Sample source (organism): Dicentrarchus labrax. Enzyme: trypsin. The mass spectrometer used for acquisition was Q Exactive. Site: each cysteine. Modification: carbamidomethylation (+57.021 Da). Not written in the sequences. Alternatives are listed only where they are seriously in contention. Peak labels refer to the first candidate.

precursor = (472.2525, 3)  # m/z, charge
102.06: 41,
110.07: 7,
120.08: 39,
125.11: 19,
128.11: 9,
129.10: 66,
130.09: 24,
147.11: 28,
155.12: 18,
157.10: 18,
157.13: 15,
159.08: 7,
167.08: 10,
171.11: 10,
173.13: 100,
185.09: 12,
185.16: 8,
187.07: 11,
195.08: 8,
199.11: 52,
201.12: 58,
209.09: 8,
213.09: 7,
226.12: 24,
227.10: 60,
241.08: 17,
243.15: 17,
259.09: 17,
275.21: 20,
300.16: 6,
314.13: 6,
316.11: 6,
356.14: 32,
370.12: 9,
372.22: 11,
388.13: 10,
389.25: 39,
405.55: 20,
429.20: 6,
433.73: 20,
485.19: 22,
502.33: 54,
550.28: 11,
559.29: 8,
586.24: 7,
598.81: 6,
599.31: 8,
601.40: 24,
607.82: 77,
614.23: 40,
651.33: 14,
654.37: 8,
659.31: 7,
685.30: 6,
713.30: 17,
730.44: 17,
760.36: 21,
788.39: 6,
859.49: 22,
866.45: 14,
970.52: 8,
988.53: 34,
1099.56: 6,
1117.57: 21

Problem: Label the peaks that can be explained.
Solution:
- y1 +K, 147.11
- y2 +K, 275.21
- y3 +N, 389.25
- y4 +L, 502.33
- y5 +V, 601.40
- y6 +E, 730.44
- y7 +E, 859.49
- y8 +E, 988.53
- y9 +E, 1117.57
- y9^2, 559.29
- y10^2 +P, 607.82
- y10^3, 405.55
- y11^2 +S, 651.33
- b2 +LS, 201.12
- b6, 685.30
- y1-H2O, 129.10
- y1-NH3, 130.09
- y3-NH3, 372.22
- y8-H2O, 970.52
- y9-H2O, 1099.56
- y9-H2O^2, 550.28
- y10-H2O^2, 598.81
- y10-NH3^2, 599.31
- a2, 173.13
- internal SP-CO, 157.10
- internal SP-H2O, 167.08
- internal SP, 185.09
- internal PE-CO, 199.11
- internal PE-H2O, 209.09
- internal PE, 227.10
- internal EE-H2O, 241.08
- internal NK, 243.15
- internal EE, 259.09
- internal SPE, 314.13
- internal PEE, 356.14
- internal EEE-H2O, 370.12
- internal EEE, 388.13
- internal PEEE, 485.19
- internal PEEEE, 614.23
- internal PEEEEV, 713.30
- imm E, 102.06

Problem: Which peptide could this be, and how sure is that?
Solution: LSPEEEEVLNKK
Assignment confidence: 99%
Competing matches: none
Likely co-fragmented peptide: LGEEFDETTPDDRHVK (4+, m/z 472.72): b2 171.11, b3 300.16, b4 429.20, y5 654.37, y7 866.45